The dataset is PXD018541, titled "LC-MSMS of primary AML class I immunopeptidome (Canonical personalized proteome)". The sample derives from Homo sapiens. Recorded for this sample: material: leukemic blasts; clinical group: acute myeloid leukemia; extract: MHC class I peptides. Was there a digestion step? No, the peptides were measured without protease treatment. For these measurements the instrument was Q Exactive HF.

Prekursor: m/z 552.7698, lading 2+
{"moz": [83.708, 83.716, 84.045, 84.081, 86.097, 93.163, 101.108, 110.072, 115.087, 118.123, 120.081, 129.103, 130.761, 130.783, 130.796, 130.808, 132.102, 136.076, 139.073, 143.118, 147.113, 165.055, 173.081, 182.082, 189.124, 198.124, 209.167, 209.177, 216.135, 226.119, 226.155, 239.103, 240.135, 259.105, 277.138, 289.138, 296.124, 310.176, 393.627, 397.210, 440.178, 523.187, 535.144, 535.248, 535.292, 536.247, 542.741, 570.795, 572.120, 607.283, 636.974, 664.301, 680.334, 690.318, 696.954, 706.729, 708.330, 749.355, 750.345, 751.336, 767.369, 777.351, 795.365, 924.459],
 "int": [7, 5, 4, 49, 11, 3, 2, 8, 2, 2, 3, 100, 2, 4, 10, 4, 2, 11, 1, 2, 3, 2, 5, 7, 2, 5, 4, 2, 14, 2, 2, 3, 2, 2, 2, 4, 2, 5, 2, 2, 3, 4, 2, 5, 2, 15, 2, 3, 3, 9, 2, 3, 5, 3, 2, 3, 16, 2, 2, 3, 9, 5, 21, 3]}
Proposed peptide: RYTDATSKY
Confidence in the match: 99%
PTMs: none
Chemical formula: C48H73N13O17
Precursor mass error: +0.3 ppm
Intensity explained: 37%
Bonds covered: 5 of 8
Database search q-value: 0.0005
Observed mass: 1103.525 Da
Order taken from the database: R1-D4
Identified fragments: immonium K-NH3 = 84.081, immonium K = 101.108, immonium Y = 136.076, y1 = 182.082, y2 = 310.176, y3 = 397.210, b4 = 536.247, b5 = 607.283, a6 = 680.334, b6-H2O = 690.318, b6 = 708.330, a7 = 767.369, b7-H2O = 777.351, b7 = 795.365